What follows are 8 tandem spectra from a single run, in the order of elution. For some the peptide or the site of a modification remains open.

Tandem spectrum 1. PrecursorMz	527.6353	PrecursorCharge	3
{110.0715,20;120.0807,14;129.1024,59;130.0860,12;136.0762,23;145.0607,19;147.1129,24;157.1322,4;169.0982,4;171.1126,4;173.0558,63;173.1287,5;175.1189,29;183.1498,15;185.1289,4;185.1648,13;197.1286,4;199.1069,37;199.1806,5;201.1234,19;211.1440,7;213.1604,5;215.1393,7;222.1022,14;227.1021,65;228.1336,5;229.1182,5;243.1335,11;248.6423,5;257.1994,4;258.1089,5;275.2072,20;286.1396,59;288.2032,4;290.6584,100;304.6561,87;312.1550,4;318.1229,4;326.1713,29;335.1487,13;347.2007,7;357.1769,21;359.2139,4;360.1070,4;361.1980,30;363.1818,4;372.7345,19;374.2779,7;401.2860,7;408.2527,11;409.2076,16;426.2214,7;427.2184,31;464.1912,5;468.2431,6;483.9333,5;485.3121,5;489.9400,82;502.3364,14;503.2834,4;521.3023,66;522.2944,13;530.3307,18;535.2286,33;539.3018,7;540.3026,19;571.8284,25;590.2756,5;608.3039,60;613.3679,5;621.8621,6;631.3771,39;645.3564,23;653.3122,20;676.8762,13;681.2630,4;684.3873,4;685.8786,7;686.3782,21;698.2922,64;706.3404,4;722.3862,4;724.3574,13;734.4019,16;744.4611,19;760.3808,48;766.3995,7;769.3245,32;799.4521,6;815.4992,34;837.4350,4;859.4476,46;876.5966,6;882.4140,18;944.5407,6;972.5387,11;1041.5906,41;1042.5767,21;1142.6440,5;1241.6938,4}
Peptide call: LPEVTPEALEQVKK
Reliability: high, 99%
Modified residues: none
Explained intensity: 37%
Protein: PurE domain-containing protein (NEMVEDRAFT_v1g142804, A7T273)
Location: 232-245
Peptide ends: one end was not made by the enzyme
Order taken from the database: E3-V4
Peaks accounted for:
129.1024: y1-H2O
130.0860: y1-NH3
147.1129: y1
183.1498: a2
211.1440: b2
257.1994: y2-H2O
275.2072: y2
326.1713: internal-PEV
357.1769: internal-EQV
372.7345: y6 2+
374.2779: y3
408.2527: y7 2+
427.2184: internal-PEVT
485.3121: y4-NH3
489.9400: y13 3+
502.3364: y4
521.3023: y9 2+
522.2944: b5-H2O
540.3026: b5
571.8284: y10 2+
613.3679: y5-H2O
631.3771: y5
653.3122: internal-PEVTPE
676.8762: y12-H2O 2+
685.8786: y12 2+
734.4019: y13 2+
744.4611: y6
766.3995: b7
815.4992: y7
837.4350: b8
944.5407: y8
1041.5906: y9
1142.6440: y10

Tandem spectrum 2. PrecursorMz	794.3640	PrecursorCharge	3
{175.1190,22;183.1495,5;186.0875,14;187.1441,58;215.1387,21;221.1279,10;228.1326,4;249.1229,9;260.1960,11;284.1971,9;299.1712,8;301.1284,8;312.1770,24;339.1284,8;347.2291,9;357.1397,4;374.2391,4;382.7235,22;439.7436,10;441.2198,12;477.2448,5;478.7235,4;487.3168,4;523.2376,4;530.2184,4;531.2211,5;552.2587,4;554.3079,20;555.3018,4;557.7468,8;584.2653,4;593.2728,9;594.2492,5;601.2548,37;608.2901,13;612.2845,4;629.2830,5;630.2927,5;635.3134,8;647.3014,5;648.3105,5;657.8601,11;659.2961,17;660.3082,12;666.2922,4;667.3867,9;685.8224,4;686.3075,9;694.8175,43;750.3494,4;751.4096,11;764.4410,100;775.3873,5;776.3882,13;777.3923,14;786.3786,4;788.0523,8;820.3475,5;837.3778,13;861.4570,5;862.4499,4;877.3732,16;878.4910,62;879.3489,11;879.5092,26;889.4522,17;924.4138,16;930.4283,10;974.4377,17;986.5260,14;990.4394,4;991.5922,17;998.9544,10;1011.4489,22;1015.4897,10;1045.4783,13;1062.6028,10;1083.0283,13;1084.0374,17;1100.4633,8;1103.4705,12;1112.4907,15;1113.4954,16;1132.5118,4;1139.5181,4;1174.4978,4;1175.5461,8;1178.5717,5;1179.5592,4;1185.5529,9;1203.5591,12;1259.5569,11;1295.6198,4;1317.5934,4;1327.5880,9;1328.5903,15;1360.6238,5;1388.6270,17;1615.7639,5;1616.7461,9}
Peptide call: HYKDDLTFTFTSSSDSAC[Carbamidomethyl]AVK with an M+1 precursor
Reliability: fairly high, 90%
Modified residues: carbamidomethylation on C18
Explained intensity: 11%
Protein: Uncharacterized protein (NEMVEDRAFT_v1g238047, A7RG96)
Location: 153-173
Order taken from the database: H1-Y2, K3-F8, S16-A17, C18-K21
Peaks accounted for:
301.1284: b2
477.2448: y4
552.2587: b9-H2O 2+
630.2927: y12 2+
635.3134: y6
750.3494: y7
820.3475: y8-NH3
837.3778: y8
924.4138: y9
1011.4489: y10
1112.4907: y11
1113.4954: y20-NH3 2+
1259.5569: y12
1360.6238: y13

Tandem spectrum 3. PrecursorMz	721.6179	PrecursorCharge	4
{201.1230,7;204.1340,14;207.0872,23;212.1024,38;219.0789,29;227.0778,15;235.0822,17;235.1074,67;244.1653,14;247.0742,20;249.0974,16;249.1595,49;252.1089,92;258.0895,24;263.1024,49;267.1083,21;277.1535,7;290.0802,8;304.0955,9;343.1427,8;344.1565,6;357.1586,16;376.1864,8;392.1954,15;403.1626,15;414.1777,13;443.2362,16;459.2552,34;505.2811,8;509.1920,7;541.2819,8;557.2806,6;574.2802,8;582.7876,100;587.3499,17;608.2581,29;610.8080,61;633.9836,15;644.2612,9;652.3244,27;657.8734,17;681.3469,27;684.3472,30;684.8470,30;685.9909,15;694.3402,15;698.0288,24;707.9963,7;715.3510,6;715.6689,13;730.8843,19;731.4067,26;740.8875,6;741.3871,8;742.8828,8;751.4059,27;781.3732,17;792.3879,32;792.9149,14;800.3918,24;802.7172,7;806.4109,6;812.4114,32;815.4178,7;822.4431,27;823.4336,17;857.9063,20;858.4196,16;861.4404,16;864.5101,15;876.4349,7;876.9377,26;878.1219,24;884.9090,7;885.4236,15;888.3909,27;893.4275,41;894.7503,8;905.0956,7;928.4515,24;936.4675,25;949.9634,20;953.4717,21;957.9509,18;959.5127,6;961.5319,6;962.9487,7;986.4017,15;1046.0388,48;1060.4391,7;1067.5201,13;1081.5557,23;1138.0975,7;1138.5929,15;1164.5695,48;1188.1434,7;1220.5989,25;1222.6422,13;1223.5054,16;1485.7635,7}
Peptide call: HNPC[Carbamidomethyl]VLAPTTAHVSLYK[Carboxymethyl]GC[Carbamidomethyl]TILGMGK
Reliability: very low, 35%
Peaks accounted for:
204.1340: y2
235.0822: b2-NH3
252.1089: b2
392.1954: y4
505.2811: y5
509.1920: b4
608.2581: b5
698.0288: y19 3+
792.3879: b7
792.9149: y14 2+
861.4404: y15 2+
878.1219: y24 3+
936.4675: y9
1138.5929: y21 2+
1188.1434: y22 2+
1485.7635: y13

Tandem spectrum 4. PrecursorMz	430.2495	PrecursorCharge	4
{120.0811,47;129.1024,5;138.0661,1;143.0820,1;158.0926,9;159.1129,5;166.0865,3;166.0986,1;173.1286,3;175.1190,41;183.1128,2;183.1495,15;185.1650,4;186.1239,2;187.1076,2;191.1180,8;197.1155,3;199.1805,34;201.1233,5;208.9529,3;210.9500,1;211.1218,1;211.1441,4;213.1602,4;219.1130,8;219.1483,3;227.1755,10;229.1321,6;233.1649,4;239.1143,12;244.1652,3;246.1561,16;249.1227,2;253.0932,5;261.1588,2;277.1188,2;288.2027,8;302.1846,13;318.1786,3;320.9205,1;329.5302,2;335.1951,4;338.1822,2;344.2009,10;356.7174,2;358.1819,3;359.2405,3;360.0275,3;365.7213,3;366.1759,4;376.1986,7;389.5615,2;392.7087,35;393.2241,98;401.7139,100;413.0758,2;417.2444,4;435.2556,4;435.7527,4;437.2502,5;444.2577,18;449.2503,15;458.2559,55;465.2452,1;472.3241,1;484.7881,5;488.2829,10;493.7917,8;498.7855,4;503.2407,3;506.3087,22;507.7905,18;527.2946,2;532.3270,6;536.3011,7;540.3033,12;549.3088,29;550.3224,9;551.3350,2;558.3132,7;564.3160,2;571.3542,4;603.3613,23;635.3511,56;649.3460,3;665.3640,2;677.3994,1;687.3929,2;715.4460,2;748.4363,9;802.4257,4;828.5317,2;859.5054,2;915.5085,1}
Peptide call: HTVVLHDLVTPIFAR
Reliability: medium, 75%
Peaks accounted for:
120.0811: imm(F)
158.0926: y1-NH3
173.1286: internal-TV-CO
175.1190: y1
183.1128: internal-TV-H2O
183.1495: internal-PI-CO
185.1650: internal-VL-CO
191.1180: internal-FA-CO
197.1155: y3 2+
201.1233: internal-TV
211.1218: a2
211.1441: internal-PI
213.1602: internal-VL
219.1130: internal-FA
229.1321: y2-NH3
233.1649: internal-IF-CO
239.1143: b2
246.1561: y2
253.0932: internal-HD
261.1588: internal-IF
302.1846: y5 2+
335.1951: b6-H2O 2+
338.1822: b3
344.2009: b6 2+
366.1759: internal-LHD
376.1986: y3-NH3
392.7087: b7-H2O 2+
393.2241: y3
401.7139: b7 2+
437.2502: b4
449.2503: b8-H2O 2+
458.2559: b8 2+
465.2452: internal-VLHD
498.7855: b9-H2O 2+
506.3087: y4
507.7905: b9 2+
532.3270: b5-H2O
549.3088: b10-H2O 2+
558.3132: b10 2+
603.3613: y5
687.3929: b6
802.4257: b7
915.5085: b8

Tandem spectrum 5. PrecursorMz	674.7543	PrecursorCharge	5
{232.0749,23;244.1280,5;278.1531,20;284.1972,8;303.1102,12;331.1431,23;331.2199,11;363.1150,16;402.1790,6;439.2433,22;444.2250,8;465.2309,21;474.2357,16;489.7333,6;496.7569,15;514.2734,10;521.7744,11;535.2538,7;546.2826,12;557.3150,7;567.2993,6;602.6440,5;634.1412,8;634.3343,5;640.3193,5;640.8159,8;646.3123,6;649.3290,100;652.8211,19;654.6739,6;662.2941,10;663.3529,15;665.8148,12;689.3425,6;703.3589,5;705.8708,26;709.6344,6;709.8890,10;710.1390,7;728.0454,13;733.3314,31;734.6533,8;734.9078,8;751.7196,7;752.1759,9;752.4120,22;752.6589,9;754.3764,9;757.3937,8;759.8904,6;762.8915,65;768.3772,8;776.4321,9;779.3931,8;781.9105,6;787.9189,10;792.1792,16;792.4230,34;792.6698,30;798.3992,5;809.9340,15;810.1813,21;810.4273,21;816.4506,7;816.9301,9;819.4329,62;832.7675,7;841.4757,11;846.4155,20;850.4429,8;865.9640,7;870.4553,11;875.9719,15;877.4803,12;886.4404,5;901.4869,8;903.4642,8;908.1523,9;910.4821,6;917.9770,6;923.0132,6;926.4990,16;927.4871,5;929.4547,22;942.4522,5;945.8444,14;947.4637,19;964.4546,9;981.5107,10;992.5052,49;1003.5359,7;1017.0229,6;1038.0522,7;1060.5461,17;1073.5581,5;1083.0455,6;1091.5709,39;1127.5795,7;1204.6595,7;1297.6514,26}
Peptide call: MAC[Carbamidomethyl]AVLLLDKAPTFHHM[Oxidation]QVLVNTVKQEMK with an M+1 precursor
Reliability: low, 50%
Peaks accounted for:
278.1531: y2
363.1150: b3
535.2538: y4
602.6440: b16 3+
634.1412: y27 5+
646.3123: b6
663.3529: y5
757.3937: b14-H2O 2+
903.4642: b16 2+
1083.0455: y18-H2O 2+
1127.5795: y19 2+

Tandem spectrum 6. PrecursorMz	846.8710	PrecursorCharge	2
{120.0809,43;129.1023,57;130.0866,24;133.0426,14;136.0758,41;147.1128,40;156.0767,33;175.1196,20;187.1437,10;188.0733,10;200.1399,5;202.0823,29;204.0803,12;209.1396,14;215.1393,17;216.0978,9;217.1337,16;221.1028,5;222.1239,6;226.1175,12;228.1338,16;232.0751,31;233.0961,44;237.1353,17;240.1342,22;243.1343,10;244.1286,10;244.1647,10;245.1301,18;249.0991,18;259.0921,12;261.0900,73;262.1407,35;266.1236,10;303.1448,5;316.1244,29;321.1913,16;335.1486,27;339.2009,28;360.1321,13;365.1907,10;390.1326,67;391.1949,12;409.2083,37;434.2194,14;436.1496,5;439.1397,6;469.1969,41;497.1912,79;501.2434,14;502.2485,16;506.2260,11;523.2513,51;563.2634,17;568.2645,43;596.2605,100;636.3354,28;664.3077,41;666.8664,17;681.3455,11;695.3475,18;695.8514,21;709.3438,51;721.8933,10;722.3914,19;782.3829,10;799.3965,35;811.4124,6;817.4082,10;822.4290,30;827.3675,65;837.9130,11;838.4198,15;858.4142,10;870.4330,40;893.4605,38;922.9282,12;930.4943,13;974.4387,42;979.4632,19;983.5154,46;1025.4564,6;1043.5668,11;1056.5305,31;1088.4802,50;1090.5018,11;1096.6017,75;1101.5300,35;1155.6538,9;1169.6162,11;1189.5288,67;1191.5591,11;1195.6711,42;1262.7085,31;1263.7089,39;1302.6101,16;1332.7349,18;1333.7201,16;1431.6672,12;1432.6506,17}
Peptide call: MEELTNFYTEVC[Carbamidomethyl]R with an M+1 precursor
Reliability: high, 99%
Modified residues: carbamidomethylation on C12
Explained intensity: 26%
Order taken from the database: M1-E2
Peaks accounted for:
120.0809: imm(F)
133.0426: imm(C(cam))
136.0758: imm(Y)
175.1196: y1
233.0961: a2
261.0900: b2
335.1486: y2
390.1326: b3
434.2194: y3
563.2634: y4
664.3077: y5
827.3675: y6
974.4387: y7
1088.4802: y8
1189.5288: y9
1302.6101: y10
1431.6672: y11

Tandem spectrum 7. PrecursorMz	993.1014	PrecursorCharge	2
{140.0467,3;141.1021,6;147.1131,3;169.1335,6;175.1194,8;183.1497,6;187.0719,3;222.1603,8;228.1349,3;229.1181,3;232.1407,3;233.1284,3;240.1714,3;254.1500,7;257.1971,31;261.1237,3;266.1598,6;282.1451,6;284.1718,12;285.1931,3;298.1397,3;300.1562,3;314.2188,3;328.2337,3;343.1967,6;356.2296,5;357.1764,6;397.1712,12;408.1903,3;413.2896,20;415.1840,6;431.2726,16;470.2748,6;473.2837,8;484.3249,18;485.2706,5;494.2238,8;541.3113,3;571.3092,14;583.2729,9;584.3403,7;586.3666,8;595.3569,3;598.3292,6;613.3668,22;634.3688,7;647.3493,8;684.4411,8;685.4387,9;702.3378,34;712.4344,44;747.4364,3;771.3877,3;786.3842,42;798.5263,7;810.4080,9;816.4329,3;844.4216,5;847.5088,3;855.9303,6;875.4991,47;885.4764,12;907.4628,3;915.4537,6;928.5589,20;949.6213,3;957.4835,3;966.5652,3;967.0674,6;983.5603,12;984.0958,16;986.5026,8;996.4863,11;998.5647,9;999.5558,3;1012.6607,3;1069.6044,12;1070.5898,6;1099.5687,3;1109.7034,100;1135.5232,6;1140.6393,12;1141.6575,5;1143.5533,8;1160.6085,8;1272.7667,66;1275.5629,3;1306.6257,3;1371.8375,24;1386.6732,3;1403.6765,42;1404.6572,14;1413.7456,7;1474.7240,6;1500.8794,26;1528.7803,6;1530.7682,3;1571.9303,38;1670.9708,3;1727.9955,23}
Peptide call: KKGVAEVYPTIIVLGALGR with an M+1 precursor
Reliability: high, 99%
Modified residues: none
Explained intensity: 54%
Protein: Saccharopine dehydrogenase [NAD(+), L-lysine-forming] (NEMVEDRAFT_v1g165768, A7S2W5)
Location: 189-207
Order taken from the database: T10-I11, G15-L17
Peaks accounted for:
175.1194: y1
228.1349: internal-GVA
229.1181: internal-EV
232.1407: y2
233.1284: internal-YP-CO
240.1714: b2-NH3
257.1971: b2
261.1237: internal-YP
282.1451: internal-VAE-H2O
285.1931: internal-KGV
300.1562: internal-VAE
314.2188: b3
356.2296: internal-KGVA
357.1764: internal-GVAE
413.2896: b4
473.2837: y5
484.3249: b5
586.3666: y6
595.3569: b6-H2O
613.3668: b6
684.4411: a7
685.4387: y7
712.4344: b7
798.5263: y8
847.5088: a8
875.4991: b8
928.5589: y18 2+
984.0958: precursor-NH3 2+
1012.6607: y10
1109.7034: y11
1272.7667: y12
1371.8375: y13
1500.8794: y14
1571.9303: y15
1670.9708: y16
1727.9955: y17

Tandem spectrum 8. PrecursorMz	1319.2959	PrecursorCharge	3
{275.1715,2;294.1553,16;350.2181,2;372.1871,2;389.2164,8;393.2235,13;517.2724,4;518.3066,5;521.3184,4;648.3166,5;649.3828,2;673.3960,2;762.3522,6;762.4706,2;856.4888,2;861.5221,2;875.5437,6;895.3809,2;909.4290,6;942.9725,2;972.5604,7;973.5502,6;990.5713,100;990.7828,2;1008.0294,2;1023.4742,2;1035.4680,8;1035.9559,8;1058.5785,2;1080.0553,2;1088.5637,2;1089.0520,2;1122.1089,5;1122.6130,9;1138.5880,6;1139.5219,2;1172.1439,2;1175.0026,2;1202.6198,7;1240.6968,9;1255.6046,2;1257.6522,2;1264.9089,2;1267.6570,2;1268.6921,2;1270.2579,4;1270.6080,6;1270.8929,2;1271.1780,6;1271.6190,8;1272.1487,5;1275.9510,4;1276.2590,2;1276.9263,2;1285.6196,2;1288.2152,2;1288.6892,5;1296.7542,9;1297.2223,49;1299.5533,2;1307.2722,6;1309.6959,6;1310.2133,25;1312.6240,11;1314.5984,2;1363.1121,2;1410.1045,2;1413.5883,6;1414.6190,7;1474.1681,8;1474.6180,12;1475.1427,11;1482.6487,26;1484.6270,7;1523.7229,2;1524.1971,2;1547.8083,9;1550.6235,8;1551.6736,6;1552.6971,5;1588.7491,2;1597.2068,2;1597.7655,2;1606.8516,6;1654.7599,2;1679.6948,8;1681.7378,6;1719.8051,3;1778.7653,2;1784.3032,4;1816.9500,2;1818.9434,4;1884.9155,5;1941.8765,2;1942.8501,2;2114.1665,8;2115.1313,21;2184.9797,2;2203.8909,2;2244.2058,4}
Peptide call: ERLHLLLDPGSFVEYDKYVEHNC[Carbamidomethyl]TEFNMQNQK with an M+2 precursor
Reliability: high, 99%
Modified residues: carbamidomethylation on C23
Explained intensity: 39%
Protein: Propionyl-CoA carboxylase beta chain, mitochondrial (NEMVEDRAFT_v1g188859, A7SED5)
Location: 78-109
Order taken from the database: E1-L5, P9-E14, K17-Y18, T24-E25, Q31-K32
Peaks accounted for:
275.1715: y2
372.1871: y3-NH3
389.2164: y3
517.2724: y4
648.3166: y5
649.3828: b5
762.3522: y6
762.4706: b6
875.5437: b7
909.4290: y7
942.9725: b16 2+
972.5604: b8-H2O
973.5502: b8-NH3
990.5713: b8
1035.4680: y16 2+
1080.0553: b18-NH3 2+
1088.5637: b18 2+
1139.5219: y9
1202.6198: b20 2+
1299.5533: y10
1312.6240: precursor-H2O 3+
1413.5883: y11
1482.6487: y24 2+
1550.6235: y12
1606.8516: b14
1679.6948: y13
1778.7653: y14
1884.9155: b16
2184.9797: y17

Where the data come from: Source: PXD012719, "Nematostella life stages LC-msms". The sample material stems from Nematostella vectensis. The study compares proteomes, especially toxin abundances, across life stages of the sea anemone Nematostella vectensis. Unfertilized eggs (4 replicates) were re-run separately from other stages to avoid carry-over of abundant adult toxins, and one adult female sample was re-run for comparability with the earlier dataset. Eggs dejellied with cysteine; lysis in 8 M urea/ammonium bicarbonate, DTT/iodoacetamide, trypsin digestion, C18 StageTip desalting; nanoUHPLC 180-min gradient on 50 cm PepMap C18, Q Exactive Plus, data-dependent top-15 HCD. The sample was digested using trypsin. Frag. method: HCD.